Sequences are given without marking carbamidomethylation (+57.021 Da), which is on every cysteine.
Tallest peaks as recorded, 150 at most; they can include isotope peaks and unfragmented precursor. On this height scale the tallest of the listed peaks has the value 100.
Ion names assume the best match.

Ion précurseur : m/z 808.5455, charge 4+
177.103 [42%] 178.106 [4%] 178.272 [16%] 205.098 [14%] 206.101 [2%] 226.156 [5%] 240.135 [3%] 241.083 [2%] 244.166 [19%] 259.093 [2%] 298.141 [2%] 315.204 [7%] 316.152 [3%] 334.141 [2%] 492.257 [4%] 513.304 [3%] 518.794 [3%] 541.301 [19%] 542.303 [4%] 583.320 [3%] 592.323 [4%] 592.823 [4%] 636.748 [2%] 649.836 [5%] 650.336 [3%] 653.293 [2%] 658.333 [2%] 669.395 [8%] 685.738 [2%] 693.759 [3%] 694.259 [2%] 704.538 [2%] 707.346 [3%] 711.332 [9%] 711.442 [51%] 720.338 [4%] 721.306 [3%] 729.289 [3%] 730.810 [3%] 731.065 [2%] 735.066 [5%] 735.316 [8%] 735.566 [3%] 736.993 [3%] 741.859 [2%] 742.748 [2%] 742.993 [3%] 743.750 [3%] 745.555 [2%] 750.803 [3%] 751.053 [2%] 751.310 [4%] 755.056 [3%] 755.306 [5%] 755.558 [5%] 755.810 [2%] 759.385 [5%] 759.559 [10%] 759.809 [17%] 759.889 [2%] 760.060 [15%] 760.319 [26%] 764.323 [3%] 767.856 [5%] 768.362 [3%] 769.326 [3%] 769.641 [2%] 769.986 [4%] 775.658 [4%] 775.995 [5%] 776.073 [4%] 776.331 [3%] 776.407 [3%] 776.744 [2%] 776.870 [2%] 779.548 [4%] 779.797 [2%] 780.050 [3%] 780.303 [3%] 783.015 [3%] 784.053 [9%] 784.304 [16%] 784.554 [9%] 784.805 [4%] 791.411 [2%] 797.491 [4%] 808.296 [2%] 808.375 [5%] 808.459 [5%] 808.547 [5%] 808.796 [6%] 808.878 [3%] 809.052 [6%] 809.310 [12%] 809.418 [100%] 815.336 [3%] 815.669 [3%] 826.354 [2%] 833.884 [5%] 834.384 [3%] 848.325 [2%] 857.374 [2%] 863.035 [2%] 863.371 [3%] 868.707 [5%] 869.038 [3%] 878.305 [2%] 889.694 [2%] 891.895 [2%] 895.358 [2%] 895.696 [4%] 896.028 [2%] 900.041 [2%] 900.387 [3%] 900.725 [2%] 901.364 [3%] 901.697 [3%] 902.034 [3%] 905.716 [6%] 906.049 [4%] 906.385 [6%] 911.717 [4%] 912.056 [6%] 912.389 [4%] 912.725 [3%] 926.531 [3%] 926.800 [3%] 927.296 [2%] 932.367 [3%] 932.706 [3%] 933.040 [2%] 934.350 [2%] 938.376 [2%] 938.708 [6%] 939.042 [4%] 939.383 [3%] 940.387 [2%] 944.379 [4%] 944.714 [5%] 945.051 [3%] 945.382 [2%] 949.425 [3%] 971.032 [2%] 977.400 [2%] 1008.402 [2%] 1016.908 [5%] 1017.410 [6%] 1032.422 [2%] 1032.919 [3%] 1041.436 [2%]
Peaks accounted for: a(2) 177.103, a(2) isotope 178.106, b(2) 205.098, b(2) isotope 206.101, y(2)-H2O 226.156, y(2) 244.166, internal PEA 298.141, y(3) 315.204, b(3) 334.141, y(9)-H2O++ 518.794, y(5) 541.301, y(5) isotope 542.303, y(10)-H2O++ 583.320, y(10)++ 592.323, y(10)++ isotope 592.823, y(11)++ 649.836, y(11)++ isotope 650.336, y(6) 669.395, b(12)-H3PO4++ 693.759, b(12)-H3PO4++ isotope 694.259, y(12)++ 707.346, b(6) 729.289, y(13)-H3PO4++ 741.859, b(12)++ 742.748, parent-H3PO4++++ 784.053, parent-H3PO4++++ isotope 784.304, parent-H3PO4++++ 2nd isotope 784.554, parent-H3PO4++++ 3rd isotope 784.805, y(7) 797.491, parent++++ 808.547, parent++++ isotope 808.796, parent++++ 2nd isotope 809.052, parent++++ 3rd isotope 809.310, b(7) 857.374, y(8) 926.531, b(9)-H3PO4 1041.436
Likeliest peptide: GFEEEHKDS[+79.9663]DDDS[+79.9663]S[+79.9663]DDEQEKKPEAPK, 99%
Modifications: phosphorylation on S9, phosphorylation on S13 and phosphorylation on S14
Mass error: +0.1 ppm
Explained intensity: 29%
Neutral mass: 3230.153 Da
Order not shown by the fragments: G1-F2, E4-H6, D8-D12, E17-Q18, P22-E23, P25-K26

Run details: Organisms in this study: Saccharomyces cerevisiae and Homo sapiens. Experimental condition: extract: phosphopeptides (Fe(III)-IMAC enrichment). Data acquired on Orbitrap Fusion Lumos.